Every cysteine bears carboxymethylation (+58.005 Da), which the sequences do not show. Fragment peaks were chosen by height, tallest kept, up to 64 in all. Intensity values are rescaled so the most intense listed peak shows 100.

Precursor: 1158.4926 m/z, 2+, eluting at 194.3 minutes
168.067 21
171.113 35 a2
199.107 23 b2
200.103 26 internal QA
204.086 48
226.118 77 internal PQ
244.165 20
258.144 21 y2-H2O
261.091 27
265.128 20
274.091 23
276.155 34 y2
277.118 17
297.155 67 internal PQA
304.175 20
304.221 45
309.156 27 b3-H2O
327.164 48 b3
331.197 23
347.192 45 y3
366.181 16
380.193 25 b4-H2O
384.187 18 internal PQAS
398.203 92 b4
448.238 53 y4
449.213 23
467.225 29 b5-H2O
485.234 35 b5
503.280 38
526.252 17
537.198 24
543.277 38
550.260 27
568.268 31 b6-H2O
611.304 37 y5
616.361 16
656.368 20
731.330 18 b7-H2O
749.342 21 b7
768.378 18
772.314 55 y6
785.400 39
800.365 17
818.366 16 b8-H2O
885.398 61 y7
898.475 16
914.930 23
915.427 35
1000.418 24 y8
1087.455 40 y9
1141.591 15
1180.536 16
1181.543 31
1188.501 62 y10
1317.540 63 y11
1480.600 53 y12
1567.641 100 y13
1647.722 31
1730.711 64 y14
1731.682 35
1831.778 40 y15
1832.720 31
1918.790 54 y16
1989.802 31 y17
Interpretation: TPQASTYSYETSDLCYTAEK
Est. probability: 99%
PTMs: only the fixed ones | Calculated mass: 2314.9787 Da | Mass error: -3.5 ppm | Bonds covered: 17 of 19 | Source protein: Microtubule associated protein 1B (MAP1B, F6RH40) | Order not shown by the fragments: T1-P2, E19-K20

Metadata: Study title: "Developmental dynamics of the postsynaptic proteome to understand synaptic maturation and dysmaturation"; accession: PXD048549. Species in the dataset: Callithrix jacchus and Mus musculus. Recorded for this sample: health: normal; time: adult; extract: postsynaptic density fraction. Proteolysis: trypsin. How were the spectra acquired? On Q Exactive HF-X, using HCD.